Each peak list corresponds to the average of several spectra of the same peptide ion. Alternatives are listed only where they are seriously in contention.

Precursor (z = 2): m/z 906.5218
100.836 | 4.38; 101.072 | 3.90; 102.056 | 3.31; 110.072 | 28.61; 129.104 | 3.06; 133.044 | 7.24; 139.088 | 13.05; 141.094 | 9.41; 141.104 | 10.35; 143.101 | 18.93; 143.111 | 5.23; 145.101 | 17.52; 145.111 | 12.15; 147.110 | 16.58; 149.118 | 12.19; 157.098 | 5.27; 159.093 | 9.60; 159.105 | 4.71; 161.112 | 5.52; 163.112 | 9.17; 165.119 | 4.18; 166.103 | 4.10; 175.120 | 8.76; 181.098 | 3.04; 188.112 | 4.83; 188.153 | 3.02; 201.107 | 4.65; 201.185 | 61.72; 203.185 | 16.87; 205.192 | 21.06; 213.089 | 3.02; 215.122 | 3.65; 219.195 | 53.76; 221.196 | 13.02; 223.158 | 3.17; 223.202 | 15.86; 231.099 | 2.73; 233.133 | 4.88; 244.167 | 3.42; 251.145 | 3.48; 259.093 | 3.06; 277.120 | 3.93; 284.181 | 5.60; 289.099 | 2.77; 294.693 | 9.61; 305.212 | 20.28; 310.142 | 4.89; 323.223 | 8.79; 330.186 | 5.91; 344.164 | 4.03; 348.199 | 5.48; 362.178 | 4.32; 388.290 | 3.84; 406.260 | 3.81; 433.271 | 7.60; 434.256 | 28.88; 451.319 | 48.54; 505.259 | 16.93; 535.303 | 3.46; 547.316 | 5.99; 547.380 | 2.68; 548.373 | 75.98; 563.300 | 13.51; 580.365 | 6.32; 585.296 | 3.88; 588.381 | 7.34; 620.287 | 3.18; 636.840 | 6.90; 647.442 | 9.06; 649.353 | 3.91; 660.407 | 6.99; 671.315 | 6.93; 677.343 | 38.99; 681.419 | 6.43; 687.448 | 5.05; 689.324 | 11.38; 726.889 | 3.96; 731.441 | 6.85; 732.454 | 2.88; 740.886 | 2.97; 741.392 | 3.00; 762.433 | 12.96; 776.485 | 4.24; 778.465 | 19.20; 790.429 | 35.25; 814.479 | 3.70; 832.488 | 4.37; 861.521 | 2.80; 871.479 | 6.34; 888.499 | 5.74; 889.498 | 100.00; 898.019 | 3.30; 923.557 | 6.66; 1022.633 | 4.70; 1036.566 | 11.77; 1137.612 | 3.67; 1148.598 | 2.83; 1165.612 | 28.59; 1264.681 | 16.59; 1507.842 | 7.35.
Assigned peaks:
y1: 451.319
y2: 548.373
y3: 647.442
y4: 776.485
y5: 923.557
y6: 1022.633
b1: 434.256
b2: 563.300
b3: 677.343
b4: 790.429
b5: 889.498
b6: 1036.566
b7: 1165.612
b8: 1264.681
b5-H2O: 871.479
a1: 406.260
a2: 535.303
a3: 649.353
a4: 762.433
a7: 1137.612
parent-NH3^2+: 898.019
immonium E: 102.056
intact tag: 305.212
Best hit: [iTRAQ8plex]-EENIVFEVPK[iTRAQ8plex], firm, 99%
Chemical formula: C69[13C]14H134N18[15N]2O24
Explained intensity: 42%
From protein: 4-hydroxy-3-methylbut-2-enyl diphosphate reductase (ispH, P62623)
Location: 297-306
Organism: Escherichia coli
Residues whose order the peaks leave open: none

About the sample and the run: The biological material was derived from Escherichia coli. Fragmented using HCD.